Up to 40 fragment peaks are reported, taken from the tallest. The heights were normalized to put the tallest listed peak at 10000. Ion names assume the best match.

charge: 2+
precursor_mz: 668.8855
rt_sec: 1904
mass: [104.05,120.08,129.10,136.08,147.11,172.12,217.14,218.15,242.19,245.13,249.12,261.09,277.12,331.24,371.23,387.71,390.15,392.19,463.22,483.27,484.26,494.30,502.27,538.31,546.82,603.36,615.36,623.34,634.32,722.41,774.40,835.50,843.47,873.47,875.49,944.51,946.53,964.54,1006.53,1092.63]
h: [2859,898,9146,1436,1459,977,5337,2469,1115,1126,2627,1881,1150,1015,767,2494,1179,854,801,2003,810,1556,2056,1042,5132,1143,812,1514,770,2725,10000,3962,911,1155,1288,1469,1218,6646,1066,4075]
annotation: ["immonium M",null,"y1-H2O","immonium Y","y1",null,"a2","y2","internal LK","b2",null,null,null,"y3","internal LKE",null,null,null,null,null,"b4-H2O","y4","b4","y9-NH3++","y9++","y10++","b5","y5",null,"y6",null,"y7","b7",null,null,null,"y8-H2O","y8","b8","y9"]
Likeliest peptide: MLKELVEYIAK (confidence 0.99)
Mods: none
Calculated mass: 1335.7472 Da
Explained intensity: 68%
Bonds covered: 10 of 10
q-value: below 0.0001
Protein match: RNA-binding protein KhpA (khpA, Q72DU1)
Protein's organism: Nitratidesulfovibrio vulgaris
Order not fixed by the main ion series: none
Further peaks fit a co-eluting peptide: EFMEMYDIAVPGHPNPR (3+, m/z 668.31): b2 277.12, y4 483.27, y7 774.40, y8 873.47, y9 944.51

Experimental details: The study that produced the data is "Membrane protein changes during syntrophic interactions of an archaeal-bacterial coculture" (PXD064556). Species in the dataset: Nitratidesulfovibrio vulgaris str. Hildenborough and Methanococcus maripaludis S2. The sample: material: whole cells; medium: CCMA medium, anaerobic, 37 °C; time: stationary phase. Protease used: trypsin. Recorded with HCD fragmentation (instrument: Orbitrap Exploris 480).